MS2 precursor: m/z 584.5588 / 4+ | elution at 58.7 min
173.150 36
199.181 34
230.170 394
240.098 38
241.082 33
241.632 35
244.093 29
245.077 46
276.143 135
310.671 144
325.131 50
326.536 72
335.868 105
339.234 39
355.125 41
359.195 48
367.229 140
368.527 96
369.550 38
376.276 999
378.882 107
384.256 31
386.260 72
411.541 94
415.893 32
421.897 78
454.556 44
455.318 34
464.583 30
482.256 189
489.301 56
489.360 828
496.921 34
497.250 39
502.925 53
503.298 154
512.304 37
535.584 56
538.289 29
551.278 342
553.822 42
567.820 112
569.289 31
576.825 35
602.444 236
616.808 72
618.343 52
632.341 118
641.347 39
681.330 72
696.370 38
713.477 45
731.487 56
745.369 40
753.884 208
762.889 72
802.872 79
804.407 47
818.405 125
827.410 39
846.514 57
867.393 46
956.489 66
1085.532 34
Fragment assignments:
mz,ion
376.276,y1 +K[+229.1629]
489.360,y2 +I
602.444,y3 +L
731.487,y4 +E
846.514,y5 +D
367.229,b1 +[+229.1629]-H
482.256,b2 +D
241.632,b2^2+
325.131,b3^2+ +S[+79.9663]
368.527,b5^3+ +PK[+229.1629]
616.808,b6^2+ +E
411.541,b6^3+
681.330,b7^2+ +E
454.556,b7^3+
802.872,b9^2+ +QD
535.584,b9^3+
867.393,b10^2+ +E
713.477,y4-H2O
551.278,b3-H3PO4
276.143,b3-H3PO4^2+
503.298,b5-H3PO4^2+
567.820,b6-H3PO4^2+
632.341,b7-H3PO4^2+
696.370,b8-H3PO4^2+
753.884,b9-H3PO4^2+
818.405,b10-H3PO4^2+
339.234,a1
244.093,internal-QD
245.077,internal-DE
455.318,internal-PK[+229.1629]
956.489,internal-PK[+229.1629]EEQD
230.170,intact tag
First choice: [+229.1629]-HDS[+79.9663]PK[+229.1629]EEQDELIK[+229.1629] - secure
PTMs: a TMT 6/10/11-plex tag on the N-terminus, phosphorylation on S3, a TMT 6/10/11-plex tag on K5 and a TMT 6/10/11-plex tag on K13
Molecular formula: C90[13C]12H167N21[15N]3O35P
Calculated monoisotopic mass: 2334.2077 Da
Bond coverage: 11 of 12
Protein match: Uncharacterized protein (PF3D7_0824800, Q8IB82)
Protein positions: 428-440
Species: Plasmodium falciparum
Residues whose order the peaks leave open: P4-K5

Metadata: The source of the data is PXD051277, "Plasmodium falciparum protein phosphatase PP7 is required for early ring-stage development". The sample originates from Plasmodium falciparum 3D7. Enzyme used for proteolysis: trypsin. Fragmentation: HCD; instrument: Orbitrap Eclipse.